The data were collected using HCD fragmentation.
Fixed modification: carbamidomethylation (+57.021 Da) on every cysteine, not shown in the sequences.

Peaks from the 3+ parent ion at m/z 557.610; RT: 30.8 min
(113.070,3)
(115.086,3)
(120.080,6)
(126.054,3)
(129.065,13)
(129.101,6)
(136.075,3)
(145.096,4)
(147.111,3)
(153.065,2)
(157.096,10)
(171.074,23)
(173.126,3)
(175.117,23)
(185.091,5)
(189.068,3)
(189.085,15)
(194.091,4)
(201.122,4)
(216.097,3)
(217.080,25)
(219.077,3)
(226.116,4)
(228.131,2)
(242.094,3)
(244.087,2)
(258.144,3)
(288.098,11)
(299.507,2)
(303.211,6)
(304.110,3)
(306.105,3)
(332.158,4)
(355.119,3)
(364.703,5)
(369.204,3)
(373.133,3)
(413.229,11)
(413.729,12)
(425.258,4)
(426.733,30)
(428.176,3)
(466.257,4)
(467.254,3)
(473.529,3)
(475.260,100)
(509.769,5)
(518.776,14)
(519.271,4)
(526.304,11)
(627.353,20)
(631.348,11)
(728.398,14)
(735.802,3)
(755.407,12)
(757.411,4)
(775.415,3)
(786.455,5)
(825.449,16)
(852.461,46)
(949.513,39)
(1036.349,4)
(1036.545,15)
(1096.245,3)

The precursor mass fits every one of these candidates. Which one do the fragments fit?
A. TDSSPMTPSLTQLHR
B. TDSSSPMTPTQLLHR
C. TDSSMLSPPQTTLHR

C
Matched ions (b and y): 4 for A, 4 for B and 13 for C.

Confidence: 99%
Peak identities: {"internal-SP-CO": 157.10, "internal-LS-CO": 173.13, "y1": 175.12, "internal-SP": 185.09, "a2": 189.09, "internal-LS": 201.12, "b2": 217.08, "internal-SM": 219.08, "internal-PQ": 226.12, "b3": 304.11, "internal-SML": 332.16, "y6-H2O 2+": 369.20, "b4-H2O": 373.13, "y3": 425.26, "y7 2+": 426.73, "y8-H2O 2+": 466.26, "y8 2+": 475.26, "y9-H2O 2+": 509.77, "y9 2+": 518.78, "y4": 526.30, "y5": 627.35, "y6": 755.41, "y7": 852.46, "y8": 949.51, "y9": 1036.55}